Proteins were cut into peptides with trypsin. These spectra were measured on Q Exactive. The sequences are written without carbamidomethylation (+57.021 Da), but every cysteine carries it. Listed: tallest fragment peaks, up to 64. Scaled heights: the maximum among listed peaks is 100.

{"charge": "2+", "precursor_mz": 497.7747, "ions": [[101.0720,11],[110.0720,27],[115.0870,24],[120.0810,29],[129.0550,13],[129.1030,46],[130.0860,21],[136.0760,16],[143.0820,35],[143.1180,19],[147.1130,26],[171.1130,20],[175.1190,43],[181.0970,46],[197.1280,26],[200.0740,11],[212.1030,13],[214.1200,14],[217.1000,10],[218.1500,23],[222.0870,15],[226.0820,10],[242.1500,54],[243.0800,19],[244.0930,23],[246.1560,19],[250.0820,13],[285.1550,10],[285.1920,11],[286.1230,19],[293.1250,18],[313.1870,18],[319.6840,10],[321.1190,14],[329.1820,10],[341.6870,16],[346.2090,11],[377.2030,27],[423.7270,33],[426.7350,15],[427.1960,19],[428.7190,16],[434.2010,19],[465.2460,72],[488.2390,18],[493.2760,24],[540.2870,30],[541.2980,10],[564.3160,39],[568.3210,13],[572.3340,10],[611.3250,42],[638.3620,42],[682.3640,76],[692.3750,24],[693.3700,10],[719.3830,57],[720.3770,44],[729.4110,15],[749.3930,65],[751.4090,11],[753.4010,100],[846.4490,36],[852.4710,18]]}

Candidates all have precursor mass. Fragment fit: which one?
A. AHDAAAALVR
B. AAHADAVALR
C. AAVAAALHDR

(C)
Counting the matched b and y ions gives 1 for A, 4 for B and 12 for C.

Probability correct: 0.99
Interpreted peaks:
y_1: 175.1190
y_4: 540.2870
y_5: 611.3250
y_6: 682.3640
y_6^2+: 341.6870
y_7: 753.4010
y_7^2+: 377.2030
y_8: 852.4710
y_8^2+: 426.7350
b_2: 143.0820
b_3: 242.1500
b_4: 313.1870
a_2: 115.0870
a_4: 285.1920
int. AAA: 214.1200
immonium H: 110.0720